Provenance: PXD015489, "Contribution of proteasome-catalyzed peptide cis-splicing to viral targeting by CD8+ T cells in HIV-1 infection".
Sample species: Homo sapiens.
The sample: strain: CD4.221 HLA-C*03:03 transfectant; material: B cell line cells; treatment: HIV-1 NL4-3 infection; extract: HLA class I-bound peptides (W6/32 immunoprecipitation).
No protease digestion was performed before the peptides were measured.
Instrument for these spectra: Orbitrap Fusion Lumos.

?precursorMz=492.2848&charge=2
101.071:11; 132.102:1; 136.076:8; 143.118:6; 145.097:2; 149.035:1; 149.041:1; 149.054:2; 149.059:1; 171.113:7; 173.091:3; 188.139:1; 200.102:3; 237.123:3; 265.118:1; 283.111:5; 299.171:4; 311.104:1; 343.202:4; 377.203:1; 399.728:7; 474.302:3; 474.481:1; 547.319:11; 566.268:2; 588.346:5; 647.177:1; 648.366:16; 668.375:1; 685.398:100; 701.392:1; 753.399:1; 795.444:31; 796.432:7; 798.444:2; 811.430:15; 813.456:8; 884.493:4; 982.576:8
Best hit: VAQPNSRVL 99%
Mods: none
Formula: C42H74N14O13
Theoretical neutral mass: 982.5560 Da
Error: -0.9 ppm
Intensity explained: 68%
Bonds covered: 7 of 8
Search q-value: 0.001
Protein match: Forkhead box protein O1 (FOXO1, Q12778)
Protein's organism: Homo sapiens
Precursor neutral mass: 982.555 Da
Peak assignments:
mz,ion
132.102,y1
474.302,y4
588.346,y5
685.398,y6
343.202,y6++
813.456,y7
884.493,y8
171.113,b2
299.171,b3
753.399,b7
377.203,b7++
668.375,y6-NH3
795.444,y7-H2O
796.432,y7-NH3
143.118,a2
200.102,AQ internal
101.071,imm(Q)